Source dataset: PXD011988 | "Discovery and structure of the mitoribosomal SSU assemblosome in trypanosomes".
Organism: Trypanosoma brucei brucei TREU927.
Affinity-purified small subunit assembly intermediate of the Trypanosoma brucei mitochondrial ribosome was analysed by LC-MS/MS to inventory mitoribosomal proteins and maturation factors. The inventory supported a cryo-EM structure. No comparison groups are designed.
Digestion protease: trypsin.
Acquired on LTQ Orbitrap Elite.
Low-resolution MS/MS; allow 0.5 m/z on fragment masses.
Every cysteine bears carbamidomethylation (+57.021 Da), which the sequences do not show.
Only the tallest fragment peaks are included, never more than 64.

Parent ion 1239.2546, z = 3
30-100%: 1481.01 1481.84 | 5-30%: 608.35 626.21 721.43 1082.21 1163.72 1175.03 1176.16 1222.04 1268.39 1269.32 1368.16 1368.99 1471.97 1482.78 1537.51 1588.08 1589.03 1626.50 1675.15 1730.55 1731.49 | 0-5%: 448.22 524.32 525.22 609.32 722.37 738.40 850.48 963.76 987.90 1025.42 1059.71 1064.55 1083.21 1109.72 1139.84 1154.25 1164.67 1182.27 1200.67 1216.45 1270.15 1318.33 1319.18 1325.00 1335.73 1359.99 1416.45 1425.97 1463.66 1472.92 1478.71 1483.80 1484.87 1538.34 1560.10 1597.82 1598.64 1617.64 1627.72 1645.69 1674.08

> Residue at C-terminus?
Residue: arginine (R).

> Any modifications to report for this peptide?
The answer is no.

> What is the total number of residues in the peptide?
Peptide length = 32 residues.

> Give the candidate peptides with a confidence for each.
  QQLGDTIPQSLWADYQHHDFGDVTLSTVDLCR (prob. 0.99)

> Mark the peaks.
448.22 → y3
524.32 → b5-H2O
738.40 → b7-H2O
850.48 → y7
1064.55 → y9
1082.21 → y18^2+
1139.84 → y19^2+
1163.72 → y10
1175.03 → y20^2+
1268.39 → y21^2+ or b22-H2O^2+
1335.73 → y12
1481.01 → y25^2+
1537.51 → y26^2+
1588.08 → y27^2+
1597.82 → y14
1598.64 → y14 iso1
1674.08 → y29^2+
1730.55 → y30^2+